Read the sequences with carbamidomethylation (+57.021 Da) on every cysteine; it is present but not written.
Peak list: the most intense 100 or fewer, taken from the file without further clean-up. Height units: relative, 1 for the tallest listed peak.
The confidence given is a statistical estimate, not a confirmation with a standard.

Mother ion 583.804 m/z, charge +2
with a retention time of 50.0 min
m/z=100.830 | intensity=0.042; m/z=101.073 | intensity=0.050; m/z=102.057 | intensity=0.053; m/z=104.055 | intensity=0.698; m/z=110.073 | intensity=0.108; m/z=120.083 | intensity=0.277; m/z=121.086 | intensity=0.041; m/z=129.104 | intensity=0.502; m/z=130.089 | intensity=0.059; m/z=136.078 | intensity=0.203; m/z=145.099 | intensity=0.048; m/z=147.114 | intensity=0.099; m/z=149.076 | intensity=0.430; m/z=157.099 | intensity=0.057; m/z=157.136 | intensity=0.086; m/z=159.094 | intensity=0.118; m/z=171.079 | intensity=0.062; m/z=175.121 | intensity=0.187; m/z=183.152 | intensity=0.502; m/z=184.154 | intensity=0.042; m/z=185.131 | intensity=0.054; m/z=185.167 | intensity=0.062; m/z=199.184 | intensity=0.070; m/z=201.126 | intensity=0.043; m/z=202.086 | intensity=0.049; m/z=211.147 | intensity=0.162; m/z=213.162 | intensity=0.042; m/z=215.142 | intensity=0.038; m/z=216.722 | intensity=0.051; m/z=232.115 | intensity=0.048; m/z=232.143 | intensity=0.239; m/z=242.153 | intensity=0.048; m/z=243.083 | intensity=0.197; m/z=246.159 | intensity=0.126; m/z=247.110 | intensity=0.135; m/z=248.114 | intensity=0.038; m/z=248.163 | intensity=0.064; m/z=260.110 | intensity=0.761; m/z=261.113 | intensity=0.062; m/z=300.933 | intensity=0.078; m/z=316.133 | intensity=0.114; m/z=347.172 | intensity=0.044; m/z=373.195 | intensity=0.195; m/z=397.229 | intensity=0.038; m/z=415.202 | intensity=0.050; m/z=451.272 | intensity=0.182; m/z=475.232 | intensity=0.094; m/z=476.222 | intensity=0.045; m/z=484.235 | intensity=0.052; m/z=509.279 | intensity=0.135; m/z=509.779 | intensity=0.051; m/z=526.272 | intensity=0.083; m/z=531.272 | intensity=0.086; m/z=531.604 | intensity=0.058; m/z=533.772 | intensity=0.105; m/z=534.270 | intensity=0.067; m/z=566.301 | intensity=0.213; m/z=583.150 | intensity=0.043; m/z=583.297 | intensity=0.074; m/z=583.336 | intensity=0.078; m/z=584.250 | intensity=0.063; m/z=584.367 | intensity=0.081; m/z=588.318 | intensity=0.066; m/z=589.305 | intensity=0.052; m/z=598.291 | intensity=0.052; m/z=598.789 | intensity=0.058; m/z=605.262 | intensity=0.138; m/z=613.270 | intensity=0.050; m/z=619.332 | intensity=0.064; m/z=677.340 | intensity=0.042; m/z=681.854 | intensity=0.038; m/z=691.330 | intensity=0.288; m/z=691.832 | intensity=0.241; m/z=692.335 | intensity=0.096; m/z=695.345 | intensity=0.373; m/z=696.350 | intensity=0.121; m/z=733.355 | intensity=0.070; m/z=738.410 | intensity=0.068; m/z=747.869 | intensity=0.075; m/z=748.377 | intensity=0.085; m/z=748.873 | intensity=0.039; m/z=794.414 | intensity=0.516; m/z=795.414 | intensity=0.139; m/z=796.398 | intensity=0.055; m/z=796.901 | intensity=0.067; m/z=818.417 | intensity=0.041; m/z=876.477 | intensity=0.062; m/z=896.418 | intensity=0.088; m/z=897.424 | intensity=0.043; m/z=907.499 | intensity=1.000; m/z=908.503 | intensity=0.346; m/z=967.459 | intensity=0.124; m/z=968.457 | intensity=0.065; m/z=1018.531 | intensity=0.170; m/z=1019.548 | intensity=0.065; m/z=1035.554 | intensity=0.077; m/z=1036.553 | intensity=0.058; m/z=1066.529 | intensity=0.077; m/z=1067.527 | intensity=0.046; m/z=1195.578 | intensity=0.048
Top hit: MQLVEDLYR [0.99]
Mods: none | Order taken from the database: L7-Y8
Fragment ions:
101.073	immonium Q
102.057	immonium E
104.055	immonium M
136.078	immonium Y
175.121	y_1
185.167	int LV-CO
213.162	int LV
232.115	a_2
242.153	int QL
243.083	b_2-NH3
260.110	b_2
261.113	b_2 13C
373.195	b_3
451.272	y_3
509.279	y_8-H2O^2+
509.779	y_8-H2O^2+ 13C
566.301	y_4
677.340	y_5-H2O
695.345	y_5
696.350	y_5 13C
794.414	y_6
795.414	y_6 13C
907.499	y_7
908.503	y_7 13C
1018.531	y_8-NH3
1035.554	y_8
1036.553	y_8 13C

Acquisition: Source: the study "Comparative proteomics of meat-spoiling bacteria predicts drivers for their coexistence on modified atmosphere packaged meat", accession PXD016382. Sample conditions: material: bacterial cells; medium: meat simulation medium; time: exponential growth phase. For digestion, trypsin was used. Spectra were recorded on Q Exactive HF-X using HCD fragmentation.